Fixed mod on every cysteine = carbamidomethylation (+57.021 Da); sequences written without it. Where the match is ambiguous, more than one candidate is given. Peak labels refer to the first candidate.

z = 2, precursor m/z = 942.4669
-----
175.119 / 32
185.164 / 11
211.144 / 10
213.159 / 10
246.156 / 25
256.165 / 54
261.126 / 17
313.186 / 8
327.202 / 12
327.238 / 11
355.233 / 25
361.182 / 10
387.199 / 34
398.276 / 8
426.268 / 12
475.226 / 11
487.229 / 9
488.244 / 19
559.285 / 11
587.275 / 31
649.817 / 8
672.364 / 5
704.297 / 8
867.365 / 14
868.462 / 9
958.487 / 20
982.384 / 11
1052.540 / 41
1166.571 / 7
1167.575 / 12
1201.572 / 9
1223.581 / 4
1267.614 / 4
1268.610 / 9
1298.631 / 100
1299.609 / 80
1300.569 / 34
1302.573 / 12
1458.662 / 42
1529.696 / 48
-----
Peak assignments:
y1 175.119
y3 387.199
y4 488.244
y5 559.285
y6 672.364
y9 958.487
y11 1201.572
y12 1298.631
y12++ 649.817
y13 1458.662
y14 1529.696
b3 256.165
b4 355.233
b5 426.268
a4 327.238
a5 398.276
int. LV-CO 185.164
int. LV 213.159
int. QLA 313.186
Proposed sequence: AALVACPNEGTQLATPDR
Probability correct: 0.99
Calculated mass: 1882.9207 Da | Precursor error: -0.8 ppm | Cleavages seen: 11 of 17 | Source protein: Uncharacterized protein (SPOA0123, Q5LLA3) | Protein positions: 327-344
Further peaks fit a co-eluting peptide: IM[+15.9949]LNQTNPSPALPEGER [z=2] - b2 261.126, y3 361.182, y5 587.275, y10 1052.540, y11 1166.571

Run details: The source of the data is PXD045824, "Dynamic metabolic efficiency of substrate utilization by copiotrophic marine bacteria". The study covers Alteromonas macleodii and Ruegeria pomeroyi DSS-3. Proteolytic enzyme: trypsin. The instrument used was Orbitrap Fusion.